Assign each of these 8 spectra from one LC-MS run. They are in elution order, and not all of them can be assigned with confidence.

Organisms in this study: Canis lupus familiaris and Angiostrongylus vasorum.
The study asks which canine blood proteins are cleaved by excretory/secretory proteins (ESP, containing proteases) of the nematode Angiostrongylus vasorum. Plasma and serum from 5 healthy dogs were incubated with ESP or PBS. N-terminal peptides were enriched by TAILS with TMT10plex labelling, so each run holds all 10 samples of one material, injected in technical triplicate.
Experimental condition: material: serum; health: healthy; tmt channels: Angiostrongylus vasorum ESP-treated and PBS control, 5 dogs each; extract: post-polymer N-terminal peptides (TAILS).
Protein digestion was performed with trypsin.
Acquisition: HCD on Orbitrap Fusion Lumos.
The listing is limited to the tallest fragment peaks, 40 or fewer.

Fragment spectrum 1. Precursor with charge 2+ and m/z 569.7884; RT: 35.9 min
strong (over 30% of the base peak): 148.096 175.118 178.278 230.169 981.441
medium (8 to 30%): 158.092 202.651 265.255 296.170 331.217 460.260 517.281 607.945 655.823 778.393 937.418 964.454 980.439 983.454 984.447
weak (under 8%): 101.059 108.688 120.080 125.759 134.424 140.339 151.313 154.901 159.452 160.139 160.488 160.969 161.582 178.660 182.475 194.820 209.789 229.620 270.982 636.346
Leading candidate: [+229.1629]-TEGFNADR
Reliability: 98%
Alternatives: none in contention
Calculated monoisotopic mass: 1137.5617 Da
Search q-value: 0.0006
Assigned peaks:
F immonium 120.080
y1-17 158.092
y1 175.118
whole tag 230.169
b1 331.217
b2 460.260
b3 517.281
b5 778.393
b7 964.454

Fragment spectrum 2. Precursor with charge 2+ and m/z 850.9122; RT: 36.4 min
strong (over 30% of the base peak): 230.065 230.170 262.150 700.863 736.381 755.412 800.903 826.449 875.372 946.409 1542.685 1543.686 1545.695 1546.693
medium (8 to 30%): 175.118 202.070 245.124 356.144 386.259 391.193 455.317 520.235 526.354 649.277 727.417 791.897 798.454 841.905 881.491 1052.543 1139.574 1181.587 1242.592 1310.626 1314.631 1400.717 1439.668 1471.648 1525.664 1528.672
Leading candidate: [+229.1629]-EAPK[+100.0160]APEEEESR
Reliability: 90%
Alternatives: none in contention
Calculated monoisotopic mass: 1699.8104 Da
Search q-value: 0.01
Assigned peaks:
y1 175.118
whole tag 230.170
y2-17 245.124
y2 262.150
internal PEE 356.144
y3 391.193
y4 520.235
y5 649.277
a4 727.417
b4 755.412
a5 798.454
b5 826.449
parent-18^2 841.905
y7 875.372
y8 946.409
b7 1052.543
b8 1181.587
b9 1310.626
b10 1439.668

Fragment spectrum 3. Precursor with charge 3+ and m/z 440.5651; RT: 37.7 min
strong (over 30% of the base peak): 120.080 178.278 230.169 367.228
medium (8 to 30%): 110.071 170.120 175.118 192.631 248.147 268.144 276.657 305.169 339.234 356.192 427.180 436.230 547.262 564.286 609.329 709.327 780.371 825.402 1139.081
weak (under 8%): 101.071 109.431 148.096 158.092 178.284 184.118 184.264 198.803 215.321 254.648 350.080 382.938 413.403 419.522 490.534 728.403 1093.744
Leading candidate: [+229.1629]-HQGGFQGGFR
Reliability: 99%
Alternatives: none in contention
Calculated monoisotopic mass: 1318.6734 Da
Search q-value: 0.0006
Assigned peaks:
Q immonium 101.071
H immonium 110.071
F immonium 120.080
y1-17 158.092
y1 175.118
b1^2 184.118
whole tag 230.169
b2^2 248.147
b3-17^2 268.144
b3^2 276.657
b4^2 305.169
a1 339.234
b1 367.228
y4 436.230
y5-17 547.262
y5 564.286
b4 609.329
y8 825.402

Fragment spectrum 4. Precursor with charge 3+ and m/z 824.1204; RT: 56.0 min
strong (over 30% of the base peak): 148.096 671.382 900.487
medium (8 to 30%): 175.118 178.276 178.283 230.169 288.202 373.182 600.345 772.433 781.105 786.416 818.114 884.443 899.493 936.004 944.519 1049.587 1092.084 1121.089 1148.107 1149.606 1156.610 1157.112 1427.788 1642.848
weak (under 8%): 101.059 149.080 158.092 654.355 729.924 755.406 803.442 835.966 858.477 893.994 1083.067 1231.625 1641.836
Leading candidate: ESRPLTAEQTTK[+229.1629]LDAPTNLR
Reliability: 99%
Alternatives: none in contention
Calculated monoisotopic mass: 2469.3390 Da
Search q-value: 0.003
Assigned peaks:
y1-17 158.092
y1 175.118
whole tag 230.169
y2 288.202
b3 373.182
y5 600.345
y6-17 654.355
y6 671.382
y11^2 729.924
b7 755.406
y19^3 781.105
parent-18^3 818.114
y13^2 858.477
b8 884.443
y14^2 893.994
y8 899.493
b14^2 900.487
b15^2 936.004
y15^2 944.519
y17^2 1049.587
b18-18^2 1083.067
b18^2 1092.084

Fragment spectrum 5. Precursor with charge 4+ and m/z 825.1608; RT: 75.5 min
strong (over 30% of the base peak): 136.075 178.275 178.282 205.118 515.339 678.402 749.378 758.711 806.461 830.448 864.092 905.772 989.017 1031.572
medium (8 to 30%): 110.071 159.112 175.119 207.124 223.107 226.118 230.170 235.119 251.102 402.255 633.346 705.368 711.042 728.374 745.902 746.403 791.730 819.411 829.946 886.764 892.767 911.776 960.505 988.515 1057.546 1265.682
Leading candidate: [+229.1629]-TAIYQPQPHPQPAPYGHC[+57.0215]VTDSGVVYSV
Reliability: 90%
Alternatives: none in contention
Calculated monoisotopic mass: 3296.6127 Da
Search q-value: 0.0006
Assigned peaks:
H immonium 110.071
Y immonium 136.075
y2 205.118
internal PH-28 207.124
internal YS-28 223.107
internal QP 226.118
whole tag 230.170
internal PH 235.119
internal YS 251.102
b2 402.255
b3 515.339
b9^2 633.346
b4 678.402
b11^2 745.902
b11^2 iso1 746.403
b5 806.461
b13^2 829.946
b13^2 iso1 830.448
b16^2 988.515
b16^2 iso1 989.017
b7 1031.572
b9 1265.682

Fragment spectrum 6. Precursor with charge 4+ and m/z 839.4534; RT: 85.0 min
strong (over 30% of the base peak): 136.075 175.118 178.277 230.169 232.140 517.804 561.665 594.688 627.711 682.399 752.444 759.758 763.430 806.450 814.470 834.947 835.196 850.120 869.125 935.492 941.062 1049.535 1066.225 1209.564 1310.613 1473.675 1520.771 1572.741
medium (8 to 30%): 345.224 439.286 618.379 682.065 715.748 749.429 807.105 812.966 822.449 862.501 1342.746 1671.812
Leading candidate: [+229.1629]-GNK[+229.1629]FEYGAK[+229.1629]VVYTC[+57.0215]NEGYQLIGR via the M+1 peak
Reliability: 99%
Alternatives: none in contention
Calculated monoisotopic mass: 3352.7847 Da
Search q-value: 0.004
Assigned peaks:
Y immonium 136.075
y1 175.118
whole tag 230.169
y2 232.140
y3 345.224
b5^2 517.804
b9^3 561.665
b10^3 594.688
b11^3 627.711
b12^3 682.065
b12^3 iso1 682.399
b13^3 715.748
y6 749.429
y7 806.450
b15^3 807.105
parent-17^4 834.947
parent-17^4 iso1 835.196
b16^3 850.120
b17^3 869.125
y8 935.492
b11^2 941.062
y9 1049.535
y10 1209.564
y11 1310.613
y12 1473.675
y13 1572.741
y14 1671.812

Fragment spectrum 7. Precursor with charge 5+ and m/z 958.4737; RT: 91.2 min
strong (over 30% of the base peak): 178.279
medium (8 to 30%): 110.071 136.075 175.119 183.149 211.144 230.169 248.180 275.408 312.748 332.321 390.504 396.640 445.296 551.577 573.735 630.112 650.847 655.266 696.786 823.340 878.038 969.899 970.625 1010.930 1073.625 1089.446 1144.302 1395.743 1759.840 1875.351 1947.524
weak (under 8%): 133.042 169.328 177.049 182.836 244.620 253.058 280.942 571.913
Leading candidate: [+229.1629]-SC[+57.0215]WC[+57.0215]HEGYTLQDDGVSC[+57.0215]M[+15.9949]PIVEYPC[+57.0215]GK[+229.1629]IPVLEK[+229.1629]R via the M+1 peak
Reliability: 90%
Alternatives: none in contention
Calculated monoisotopic mass: 4786.3294 Da
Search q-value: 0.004
Assigned peaks:
H immonium 110.071
C(cam) immonium 133.042
Y immonium 136.075
y1 175.119
whole tag 230.169
b7^2 573.735
b8^2 655.266
b9-18^2 696.786
b4 823.340
y11^2 878.038
b14^2 969.899
y6 970.625
b15-17^2 1010.930
y14^2 1073.625
b6 1089.446

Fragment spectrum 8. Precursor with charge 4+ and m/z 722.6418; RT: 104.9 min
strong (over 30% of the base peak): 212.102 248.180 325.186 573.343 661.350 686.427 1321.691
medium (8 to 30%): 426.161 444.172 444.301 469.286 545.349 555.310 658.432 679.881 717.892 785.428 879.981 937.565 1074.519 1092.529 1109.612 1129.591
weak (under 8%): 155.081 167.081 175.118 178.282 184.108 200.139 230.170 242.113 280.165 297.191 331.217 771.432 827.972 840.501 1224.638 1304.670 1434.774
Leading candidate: [+229.1629]-ARTLEIPGSSDPNIIPDGDFSSLVR via the M+2 peak
Reliability: 60%
Alternatives: none in contention
Assigned peaks:
y1 175.118
whole tag 230.170
parent-17^4 717.892
y10-18 1074.519
y10 1092.529